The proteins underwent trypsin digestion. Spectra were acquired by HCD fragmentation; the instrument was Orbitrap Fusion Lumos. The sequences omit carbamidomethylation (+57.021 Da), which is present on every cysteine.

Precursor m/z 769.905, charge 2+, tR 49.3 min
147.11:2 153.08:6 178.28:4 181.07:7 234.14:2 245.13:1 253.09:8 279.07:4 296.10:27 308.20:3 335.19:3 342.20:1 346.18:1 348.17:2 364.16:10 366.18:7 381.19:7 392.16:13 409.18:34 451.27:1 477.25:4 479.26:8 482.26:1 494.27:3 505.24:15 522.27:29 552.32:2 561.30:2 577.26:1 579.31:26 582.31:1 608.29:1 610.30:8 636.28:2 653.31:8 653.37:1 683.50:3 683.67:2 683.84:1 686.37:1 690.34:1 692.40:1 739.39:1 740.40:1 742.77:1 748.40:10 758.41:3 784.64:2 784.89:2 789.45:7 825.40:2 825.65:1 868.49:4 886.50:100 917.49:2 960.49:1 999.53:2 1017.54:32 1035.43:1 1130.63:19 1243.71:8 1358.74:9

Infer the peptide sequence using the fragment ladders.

From precursor m/z 769.905 and charge 2+, the neutral mass comes to 1537.795 Da.

The y ions, taken from the C-terminus, build up from water plus a proton (19.018):
y1 147.11: +128.09 = K
y2 234.14: +87.03 = S
y3 335.19: +101.05 = T
y4 482.26: +147.07 = F
y5 579.31: +97.05 = P
y6 692.40: +113.09 = L/I
y7 789.45: +97.05 = P
y8 886.50: +97.05 = P
y9 1017.54: +131.04 = M
y10 1130.63: +113.09 = L/I
y11 1243.71: +113.08 = L/I
y12 1358.74: +115.03 = D
Step from the last y ion to MH+: 180.06 = H with the terminal +43.01

With a proton (1.007) as the starting point, the b ladder from the N-terminus reads:
b1 181.07: +180.06 = H with the terminal +43.01
b2 296.10: +115.03 = D
b3 409.18: +113.08 = L/I
b4 522.27: +113.09 = L/I
b5 653.31: +131.04 = M
b(n) 960.49: +307.18 = unidentified residues

The peptide in the match is [Carbamyl]-HDIIMPPLPFTSK, at 1537.796 Da by calculation. The steps do not tell L from I, so the letters chosen there are not shown by the ladders.

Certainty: 90%
Interpreted peaks: 147.11 is y1; 234.14 is y2; 335.19 is y3; 482.26 is y4; 579.31 is y5; 692.40 is y6; 789.45 is y7; 886.50 is y8; 1017.54 is y9; 1130.63 is y10; 1243.71 is y11; 1358.74 is y12; 181.07 is b1; 296.10 is b2; 409.18 is b3; 522.27 is b4; 653.31 is b5; 960.49 is b8; 561.30 is y5-18; 868.49 is y8-18; 999.53 is y9-18; 153.08 is a1; 381.19 is a3; 494.27 is a4; 245.13 is internal PF; 308.20 is internal PPL; 342.20 is internal DII; 346.18 is internal PFT; 552.32 is internal PPLPF; 653.37 is internal PPLPFT